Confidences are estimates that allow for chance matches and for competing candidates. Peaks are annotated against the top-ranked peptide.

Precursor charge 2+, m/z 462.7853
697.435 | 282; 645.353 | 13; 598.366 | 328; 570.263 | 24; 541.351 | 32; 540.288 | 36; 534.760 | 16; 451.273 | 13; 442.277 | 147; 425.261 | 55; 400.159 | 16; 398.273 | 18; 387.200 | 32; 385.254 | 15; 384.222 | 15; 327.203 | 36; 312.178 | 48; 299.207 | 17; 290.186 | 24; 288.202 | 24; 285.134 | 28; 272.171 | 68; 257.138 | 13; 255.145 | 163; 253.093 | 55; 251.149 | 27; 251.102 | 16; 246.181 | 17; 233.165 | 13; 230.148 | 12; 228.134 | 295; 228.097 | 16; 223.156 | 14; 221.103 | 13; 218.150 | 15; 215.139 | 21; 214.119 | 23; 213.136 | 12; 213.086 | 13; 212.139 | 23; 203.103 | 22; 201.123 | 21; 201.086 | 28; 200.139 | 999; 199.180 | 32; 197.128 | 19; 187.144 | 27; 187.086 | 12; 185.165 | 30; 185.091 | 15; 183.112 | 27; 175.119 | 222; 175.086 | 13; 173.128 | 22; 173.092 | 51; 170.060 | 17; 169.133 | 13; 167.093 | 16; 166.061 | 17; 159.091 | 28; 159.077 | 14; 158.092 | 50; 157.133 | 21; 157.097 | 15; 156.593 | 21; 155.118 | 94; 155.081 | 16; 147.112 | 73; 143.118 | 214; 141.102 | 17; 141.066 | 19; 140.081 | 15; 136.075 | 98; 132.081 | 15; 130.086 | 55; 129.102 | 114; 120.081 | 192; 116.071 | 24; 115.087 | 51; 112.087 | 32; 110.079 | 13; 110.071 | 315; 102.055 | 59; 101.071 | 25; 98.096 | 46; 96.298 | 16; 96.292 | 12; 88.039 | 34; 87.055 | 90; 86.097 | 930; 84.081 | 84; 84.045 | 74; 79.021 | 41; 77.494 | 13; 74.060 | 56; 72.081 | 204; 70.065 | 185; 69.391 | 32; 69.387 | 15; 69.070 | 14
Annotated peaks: y1 +R 175.119; y2 +P 272.171; y3 +L 385.254; y4 +G 442.277; y6 +GV 598.366; y7 +V 697.435; b2 +[+57.0215]-GL 228.134; b3 +V 327.203; b4 +G 384.222; y1-17 158.092; y2-17 255.145; a1 87.055; a2 200.139; a3 299.207; internal VG-28 129.102; internal VG 157.097; internal GVG 214.119; imm P 70.065; imm V 72.081; imm L/I 86.097; imm R-17 112.087
ID: [+57.0215]-GLVGVGLPR
Chance of being right: 0.70

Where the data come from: The origin of the sample is Escherichia coli. Proteins were cut into peptides with trypsin. Run on Q Exactive, fragmented with HCD.